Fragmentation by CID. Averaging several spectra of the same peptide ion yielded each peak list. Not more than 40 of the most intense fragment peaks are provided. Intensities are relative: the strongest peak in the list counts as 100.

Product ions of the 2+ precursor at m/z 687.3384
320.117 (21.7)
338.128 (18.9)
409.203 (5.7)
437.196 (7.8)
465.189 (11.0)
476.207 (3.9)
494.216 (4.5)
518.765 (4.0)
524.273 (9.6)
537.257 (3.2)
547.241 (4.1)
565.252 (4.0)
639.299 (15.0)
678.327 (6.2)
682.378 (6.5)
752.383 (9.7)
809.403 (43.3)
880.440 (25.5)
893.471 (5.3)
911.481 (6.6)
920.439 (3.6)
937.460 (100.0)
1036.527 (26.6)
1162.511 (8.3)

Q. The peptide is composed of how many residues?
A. A total of 13 residues.

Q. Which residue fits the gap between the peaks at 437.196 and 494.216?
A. Taking the difference yields 57.020, in agreement with glycine (G), residue mass 57.021.

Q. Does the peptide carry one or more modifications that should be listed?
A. None to report.

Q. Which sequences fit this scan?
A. SSYVGAGLDSVYR
How sure: 99%
Not ruled out: n/a

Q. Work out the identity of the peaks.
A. 320.12: b3-18, 338.13: b3, 409.20: a4, 437.20: b4, 465.19: int(DSVY), 476.21: b5-18, 494.22: b5, 518.77: y10^2, 524.27: y4, 537.26: a6, 547.24: b6-18, 565.25: b6, 639.30: y5, 678.33: precursor-18^2, 752.38: y6, 809.40: y7, 880.44: y8, 920.44: y9-17, 937.46: y9, 1036.53: y10

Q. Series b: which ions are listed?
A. b3, b4, b5 and b6.

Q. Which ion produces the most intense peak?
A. At m/z 937.460 the ion is y9, which denotes the last 9 residues (GAGLDSVYR), charge 1+.

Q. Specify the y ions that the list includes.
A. y4, y5, y6, y7, y8, y9 and y10.

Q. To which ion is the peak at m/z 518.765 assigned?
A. The identity of the m/z 518.765 peak is y10^2: the last 10 residues (VGAGLDSVYR), charge 2+.